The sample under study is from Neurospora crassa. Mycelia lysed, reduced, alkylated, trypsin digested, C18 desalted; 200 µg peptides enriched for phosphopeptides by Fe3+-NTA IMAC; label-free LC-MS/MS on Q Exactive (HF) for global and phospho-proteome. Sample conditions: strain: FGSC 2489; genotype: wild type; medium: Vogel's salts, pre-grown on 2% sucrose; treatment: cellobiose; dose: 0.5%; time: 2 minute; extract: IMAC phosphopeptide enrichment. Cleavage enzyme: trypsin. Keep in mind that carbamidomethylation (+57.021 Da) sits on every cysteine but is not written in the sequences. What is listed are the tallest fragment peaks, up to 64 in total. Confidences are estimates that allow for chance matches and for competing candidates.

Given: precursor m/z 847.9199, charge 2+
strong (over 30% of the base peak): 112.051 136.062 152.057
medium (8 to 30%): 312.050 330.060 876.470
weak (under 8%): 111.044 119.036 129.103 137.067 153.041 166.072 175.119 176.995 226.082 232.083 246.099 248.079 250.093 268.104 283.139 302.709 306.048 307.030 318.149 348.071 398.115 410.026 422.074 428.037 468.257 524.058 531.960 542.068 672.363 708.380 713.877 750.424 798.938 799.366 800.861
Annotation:
175.119	y1
708.380	y6
876.470	y8
672.363	y13^2
713.877	y14-H3PO4^2
798.938	p-H3PO4^2
Candidate peptides:
1. VAT(ph)PGQGKPAPPPQNR | 90%
Chemical formula: C70H116N23O24P
Monoisotopic mass: 1693.8301 Da
Matched intensity: 8%
Backbone bonds with an ion: 4 of 15
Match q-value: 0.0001
Protein's organism: Neurospora crassa
Precursor neutral mass: 1693.825 Da
Residues the ladder does not order: V1-T3, P4-K8, P9-A10, P11-N15